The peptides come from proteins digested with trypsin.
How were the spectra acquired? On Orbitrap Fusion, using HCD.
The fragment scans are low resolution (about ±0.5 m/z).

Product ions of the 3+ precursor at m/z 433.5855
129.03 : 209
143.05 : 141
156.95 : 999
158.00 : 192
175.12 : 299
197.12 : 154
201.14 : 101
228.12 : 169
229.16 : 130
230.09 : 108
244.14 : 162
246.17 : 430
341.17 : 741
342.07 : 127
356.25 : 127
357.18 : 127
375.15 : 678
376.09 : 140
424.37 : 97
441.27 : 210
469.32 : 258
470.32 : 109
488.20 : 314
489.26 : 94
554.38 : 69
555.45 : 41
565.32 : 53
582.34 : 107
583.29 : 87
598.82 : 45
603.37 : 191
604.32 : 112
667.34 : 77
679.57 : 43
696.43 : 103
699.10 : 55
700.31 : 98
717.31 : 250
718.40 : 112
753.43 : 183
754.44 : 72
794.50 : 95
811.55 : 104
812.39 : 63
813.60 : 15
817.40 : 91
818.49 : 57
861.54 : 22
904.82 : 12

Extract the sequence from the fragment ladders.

Taking the precursor at m/z 433.5855 with its charge of 3+, we get a neutral mass of 1297.735 Da.

y series, C-terminal end first, starting from the mass of water plus a proton (19.018):
y1 175.12: +156.10 = R
y2 246.17: +71.05 = A
y3 375.15: +128.98 = E
y4 488.20: +113.05 = L/I
y5 603.37: +115.17 = D
y6 717.31: +113.94 = N
Delta (MH+ - last y): 581.43 = a stretch that the mass alone does not identify

b ladder as read from the N-terminus, with a proton (1.007) as the base:
b? 356.25: +355.24 = a stretch that the mass alone does not identify
b? 469.32: +113.07 = L/I
b? 582.34: +113.02 = L/I
b? 696.43: +114.09 = N
b? 811.55: +115.12 = D

What the steps support is [355.24 Da]LLNDLEAR; they leave the rest open. Leu and Ile weigh the same, so both are written L.

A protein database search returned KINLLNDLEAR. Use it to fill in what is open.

KIN weighs 355.222, for the gap of 355.24.
Its calculated mass is 1297.735 Da, and the precursor gives 1297.735.

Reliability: firm
Fragment annotation:
- y1+, 175.12
- y2+, 246.17
- y3+, 375.15
- y4+, 488.20
- y5+, 603.37
- y6+, 717.31
- b3+, 356.25
- b4+, 469.32
- b5+, 582.34
- b6+, 696.43
- b7+, 811.55
- y2-H2O+, 228.12
- y6-NH3+, 700.31
- b5-NH3+, 565.32
- y3+ isotope, 376.09
- y4+ isotope, 489.26
- y6+ isotope, 718.40